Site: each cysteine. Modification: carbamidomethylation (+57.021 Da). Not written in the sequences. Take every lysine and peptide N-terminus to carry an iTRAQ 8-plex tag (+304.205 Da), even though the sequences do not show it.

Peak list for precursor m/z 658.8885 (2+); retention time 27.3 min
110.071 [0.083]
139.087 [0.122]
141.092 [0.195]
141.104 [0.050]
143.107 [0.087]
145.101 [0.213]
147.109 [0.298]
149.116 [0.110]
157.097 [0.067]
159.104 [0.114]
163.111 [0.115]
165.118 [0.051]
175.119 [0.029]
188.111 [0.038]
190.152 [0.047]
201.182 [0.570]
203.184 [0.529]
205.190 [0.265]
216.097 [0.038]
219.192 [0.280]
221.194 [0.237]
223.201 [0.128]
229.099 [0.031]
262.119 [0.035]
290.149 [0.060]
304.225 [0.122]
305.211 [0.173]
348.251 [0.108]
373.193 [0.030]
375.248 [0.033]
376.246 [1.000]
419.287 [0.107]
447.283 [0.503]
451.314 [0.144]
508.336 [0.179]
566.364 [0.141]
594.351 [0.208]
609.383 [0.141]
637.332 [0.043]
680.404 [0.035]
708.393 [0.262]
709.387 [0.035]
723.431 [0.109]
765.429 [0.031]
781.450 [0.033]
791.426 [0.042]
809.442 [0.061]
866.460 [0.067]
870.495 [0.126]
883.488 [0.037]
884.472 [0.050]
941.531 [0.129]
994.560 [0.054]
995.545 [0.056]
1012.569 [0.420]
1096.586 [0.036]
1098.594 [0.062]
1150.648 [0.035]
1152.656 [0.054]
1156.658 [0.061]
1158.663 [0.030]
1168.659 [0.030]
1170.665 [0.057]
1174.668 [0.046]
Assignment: AAFNTGK
Probability correct: 99%
Mods: only the fixed ones
Calculated mass: 1315.7710 Da
Mass error: -6.5 ppm
Matched intensity: 39%
Bond coverage: 6 of 6
Residues whose order the peaks leave open: none
Peak assignments: 376.246 -> b1; 447.283 -> b2; 708.393 -> b4; 594.351 -> b3; 508.336 -> y2; 305.211 -> whole tag; 451.314 -> y1; 609.383 -> y3; 941.531 -> y6; 870.495 -> y5; 723.431 -> y4; 348.251 -> a1; 419.287 -> a2; 866.460 -> b6; 809.442 -> b5; 791.426 -> b5-H2O; 781.450 -> a5

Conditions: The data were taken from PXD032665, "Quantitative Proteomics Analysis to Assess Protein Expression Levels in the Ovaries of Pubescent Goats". In terms of species, the sample is from Capra hircus. Recorded for this sample: strain: Anhui white goat; material: ovary; itraq mix: prepubertal and pubertal ovaries. Peptides were generated by digestion with trypsin. Mass spectrometer used: Q Exactive HF.